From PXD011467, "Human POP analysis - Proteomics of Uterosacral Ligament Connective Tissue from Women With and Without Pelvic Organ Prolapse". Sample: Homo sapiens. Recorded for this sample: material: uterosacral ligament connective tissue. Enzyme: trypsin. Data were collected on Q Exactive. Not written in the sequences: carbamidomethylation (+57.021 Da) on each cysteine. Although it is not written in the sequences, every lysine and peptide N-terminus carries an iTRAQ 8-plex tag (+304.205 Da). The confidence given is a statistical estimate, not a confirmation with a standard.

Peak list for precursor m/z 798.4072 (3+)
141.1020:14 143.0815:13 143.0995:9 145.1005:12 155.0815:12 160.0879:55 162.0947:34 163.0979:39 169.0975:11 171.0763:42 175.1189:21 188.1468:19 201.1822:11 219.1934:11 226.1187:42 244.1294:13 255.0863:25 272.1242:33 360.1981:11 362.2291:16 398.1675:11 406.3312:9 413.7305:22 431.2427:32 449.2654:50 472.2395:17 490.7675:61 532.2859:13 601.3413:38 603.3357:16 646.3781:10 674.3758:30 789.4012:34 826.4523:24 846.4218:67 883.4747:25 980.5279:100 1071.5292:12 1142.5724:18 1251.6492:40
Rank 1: GSPGADGPAGAP(+15.99)GTPGPQGIAGQR
Est. probability: 70%
Also possible: something unlisted (prob. 30%)
Annotated peaks:
internal-PA-CO	141.1020
internal-P(+15.99)G-CO	143.0815
internal-PG	155.0815
internal-PA	169.0975
internal-P(+15.99)G	171.0763
y1	175.1189
internal-PQ	226.1187
internal-P(+15.99)GT	272.1242
y3	360.1981
b1	362.2291
internal-PGADG	398.1675
y8^2	413.7305
b2	449.2654
y10^2	490.7675
y11-H2O^2	532.2859
y6	601.3413
b4	603.3357
a5	646.3781
b5	674.3758
b6	789.4012
y8	826.4523
b7	846.4218
y9	883.4747
y10	980.5279
b10	1071.5292
b11	1142.5724
y13	1251.6492